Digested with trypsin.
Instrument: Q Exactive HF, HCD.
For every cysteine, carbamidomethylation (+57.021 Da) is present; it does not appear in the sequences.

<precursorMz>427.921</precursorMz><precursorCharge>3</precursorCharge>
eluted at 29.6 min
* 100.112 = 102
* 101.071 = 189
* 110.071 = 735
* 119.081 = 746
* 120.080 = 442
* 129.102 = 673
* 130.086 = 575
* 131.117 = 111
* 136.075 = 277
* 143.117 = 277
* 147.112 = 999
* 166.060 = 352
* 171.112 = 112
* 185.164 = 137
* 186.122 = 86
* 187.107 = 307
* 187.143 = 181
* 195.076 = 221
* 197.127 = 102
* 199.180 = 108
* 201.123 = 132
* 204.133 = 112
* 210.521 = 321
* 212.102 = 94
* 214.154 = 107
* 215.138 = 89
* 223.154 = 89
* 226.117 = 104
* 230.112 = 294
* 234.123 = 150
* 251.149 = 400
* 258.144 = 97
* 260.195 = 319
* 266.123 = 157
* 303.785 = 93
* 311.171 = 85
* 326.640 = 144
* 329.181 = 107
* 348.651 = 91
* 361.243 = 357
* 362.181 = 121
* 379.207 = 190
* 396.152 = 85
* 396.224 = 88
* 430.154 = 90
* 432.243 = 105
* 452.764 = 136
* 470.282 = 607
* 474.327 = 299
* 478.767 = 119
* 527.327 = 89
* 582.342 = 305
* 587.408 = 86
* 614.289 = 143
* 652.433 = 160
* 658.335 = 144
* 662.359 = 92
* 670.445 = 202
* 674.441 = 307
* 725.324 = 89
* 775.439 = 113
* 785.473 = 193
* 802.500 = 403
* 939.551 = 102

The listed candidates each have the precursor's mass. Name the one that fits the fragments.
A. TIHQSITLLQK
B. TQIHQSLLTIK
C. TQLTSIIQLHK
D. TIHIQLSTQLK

B fits best. b and y ions that find a matching peak: 3 for A, 10 for B, 4 for C and 3 for D.

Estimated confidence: almost certain, 99%
Marked peaks: y1 (147.112) | imm. H (110.071) | y1-H2O (129.102) | y8^2+ (470.282) | y1-NH3 (130.086) | y7 (802.500) | y3 (361.243) | y2 (260.195) | y6 (674.441) | y10-NH3^2+ (582.342) | y4 (474.327) | b2 (230.112) | y7-NH3 (785.473) | internal QIH (379.207) | imm. Q (101.071) | internal QSL (329.181) | y8 (939.551) | b2-H2O (212.102) | y5 (587.408) | internal QSL-H2O (311.171)